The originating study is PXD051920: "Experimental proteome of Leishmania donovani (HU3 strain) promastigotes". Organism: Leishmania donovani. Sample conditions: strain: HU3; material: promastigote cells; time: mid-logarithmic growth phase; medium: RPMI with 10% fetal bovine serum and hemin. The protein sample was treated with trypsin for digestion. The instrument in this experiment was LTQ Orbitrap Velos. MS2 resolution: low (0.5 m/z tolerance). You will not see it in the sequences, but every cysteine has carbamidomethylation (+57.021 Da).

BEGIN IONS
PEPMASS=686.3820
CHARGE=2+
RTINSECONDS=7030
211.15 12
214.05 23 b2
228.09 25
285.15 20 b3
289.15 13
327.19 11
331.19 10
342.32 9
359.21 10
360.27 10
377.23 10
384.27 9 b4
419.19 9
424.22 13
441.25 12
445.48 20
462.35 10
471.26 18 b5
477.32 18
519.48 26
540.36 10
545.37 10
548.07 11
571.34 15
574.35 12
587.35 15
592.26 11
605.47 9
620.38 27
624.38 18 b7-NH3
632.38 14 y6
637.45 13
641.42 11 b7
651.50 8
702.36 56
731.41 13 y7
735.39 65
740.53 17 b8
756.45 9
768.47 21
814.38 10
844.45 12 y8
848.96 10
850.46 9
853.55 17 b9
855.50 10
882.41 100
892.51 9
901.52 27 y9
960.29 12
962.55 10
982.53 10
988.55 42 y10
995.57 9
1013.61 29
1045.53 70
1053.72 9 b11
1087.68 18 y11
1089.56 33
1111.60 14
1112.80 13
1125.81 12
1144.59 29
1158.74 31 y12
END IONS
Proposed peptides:
- NVAVSGLVLAEDGK (confident, 99%)
Theoretical neutral mass: 1370.7405 Da; Precursor mass error: +6.5 ppm; Explained intensity: 25%; Backbone bonds with an ion: 9 of 13; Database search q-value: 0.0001; Residues the ladder does not order: N1-V2, A10-E11, D12-K14